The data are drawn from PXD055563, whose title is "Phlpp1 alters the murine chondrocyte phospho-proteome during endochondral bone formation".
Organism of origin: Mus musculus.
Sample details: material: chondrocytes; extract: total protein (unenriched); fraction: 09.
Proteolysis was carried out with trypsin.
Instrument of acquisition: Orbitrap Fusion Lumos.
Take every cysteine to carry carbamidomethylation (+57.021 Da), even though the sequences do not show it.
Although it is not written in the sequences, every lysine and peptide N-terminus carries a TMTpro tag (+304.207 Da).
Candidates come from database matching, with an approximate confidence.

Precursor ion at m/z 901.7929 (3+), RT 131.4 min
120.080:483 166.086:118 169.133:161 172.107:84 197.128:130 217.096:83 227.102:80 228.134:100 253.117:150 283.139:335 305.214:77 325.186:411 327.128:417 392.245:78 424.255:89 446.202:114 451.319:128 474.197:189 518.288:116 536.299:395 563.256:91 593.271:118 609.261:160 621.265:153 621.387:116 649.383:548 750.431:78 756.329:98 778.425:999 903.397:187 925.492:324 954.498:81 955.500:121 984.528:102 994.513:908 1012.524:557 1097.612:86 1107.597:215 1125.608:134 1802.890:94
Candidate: SGSLEFSIPGQPNDFFPVQVSF
Match confidence: 90%
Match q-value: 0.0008 | Protein: Coatomer subunit delta (Arcn1, Q5XJY5) | Protein's organism: Mus musculus | Neutral mass: 2702.357 Da | Peptide ends: one end was not made by the enzyme
Fragment annotation:
120.080 483 Imm-F
166.086 118 y1
169.133 161 int PV-CO
172.107 84 unknown
197.128 130 int PV
217.096 83 unknown
227.102 80 unknown
228.134 100 int VQ
253.117 150 y2
283.139 335 int PGQ
305.214 77 intact tag
325.186 411 int PVQ
327.128 417 int PND
392.245 78 b1
424.255 89 int PVQV
446.202 114 unknown
451.319 128 unknown
474.197 189 int PNDF
518.288 116 b3-H2O
536.299 395 b3
563.256 91 unknown
593.271 118 unknown
609.261 160 int PGQPND
621.265 153 int PNDFF
621.387 116 a4
649.383 548 b4
750.431 78 a5
756.329 98 unknown
778.425 999 b5
903.397 187 unknown
925.492 324 b6
954.498 81 unknown
955.500 121 unknown
984.528 102 a7
994.513 908 b7-H2O
1012.524 557 b7
1097.612 86 a8
1107.597 215 b8-H2O
1125.608 134 b8
1802.890 94 unknown